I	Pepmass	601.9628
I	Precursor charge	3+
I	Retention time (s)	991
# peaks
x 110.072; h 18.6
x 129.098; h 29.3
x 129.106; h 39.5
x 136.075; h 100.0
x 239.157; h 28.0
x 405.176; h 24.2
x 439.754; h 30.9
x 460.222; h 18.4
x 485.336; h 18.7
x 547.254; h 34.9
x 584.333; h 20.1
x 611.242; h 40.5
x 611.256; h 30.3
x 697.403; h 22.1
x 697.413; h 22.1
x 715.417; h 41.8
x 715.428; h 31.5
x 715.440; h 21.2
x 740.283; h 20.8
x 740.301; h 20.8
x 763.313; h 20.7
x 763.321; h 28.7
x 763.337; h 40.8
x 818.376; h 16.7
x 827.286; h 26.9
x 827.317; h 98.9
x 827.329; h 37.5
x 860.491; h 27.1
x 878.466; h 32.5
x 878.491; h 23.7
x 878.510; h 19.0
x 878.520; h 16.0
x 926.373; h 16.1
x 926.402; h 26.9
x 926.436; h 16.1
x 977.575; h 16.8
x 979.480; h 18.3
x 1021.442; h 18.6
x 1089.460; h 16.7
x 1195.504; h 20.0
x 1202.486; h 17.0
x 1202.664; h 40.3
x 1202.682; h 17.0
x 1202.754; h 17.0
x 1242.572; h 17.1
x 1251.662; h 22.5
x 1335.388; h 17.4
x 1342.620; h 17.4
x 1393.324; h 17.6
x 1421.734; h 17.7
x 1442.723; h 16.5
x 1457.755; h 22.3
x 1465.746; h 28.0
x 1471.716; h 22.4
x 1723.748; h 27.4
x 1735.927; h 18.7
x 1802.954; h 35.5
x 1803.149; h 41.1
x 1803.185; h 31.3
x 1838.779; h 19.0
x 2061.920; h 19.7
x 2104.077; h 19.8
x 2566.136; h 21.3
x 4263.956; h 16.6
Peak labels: y5 (611.242), y6 +E (740.283), y7 +S (827.317), y8 +V (926.402), y9 +Y (1089.460), b7 (715.440), b8 +Y (878.491), b8++ (439.754), b9 +V (977.575), y7-CH4SO (763.321), b6-H2O (584.333), b7-H2O (697.413), b8-H2O (860.491), immonium Y (136.075)
ID: KSSVISIYVSESM[Oxidation]DRS
Reliability: fairly confident
Chemical formula: C75H126N20O29S
Theoretical neutral mass: 1802.8720 Da
Error: -3.0 ppm
Matched intensity: 29%
Backbone bonds with an ion: 5 of 15
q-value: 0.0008
Protein match: Desmoglein-2 (DSG2, Q14126)
Location: 389-404
Protein's organism: Homo sapiens
Observed mass: 1802.867 Da

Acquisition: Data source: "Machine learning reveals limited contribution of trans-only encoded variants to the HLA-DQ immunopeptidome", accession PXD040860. The sample comes from Homo sapiens. Recorded for this sample: run type: fraction series; strain: IHW09052; material: HLA-homozygous B lymphoblastoid cells; medium: RPMI with 15% fetal bovine serum and sodium pyruvate; extract: HLA-DQ-bound peptides (SPVL3 antibody affinity eluate); fraction: RP-HPLC fraction 22. Protease digestion: not performed. Measured on TripleTOF 5600.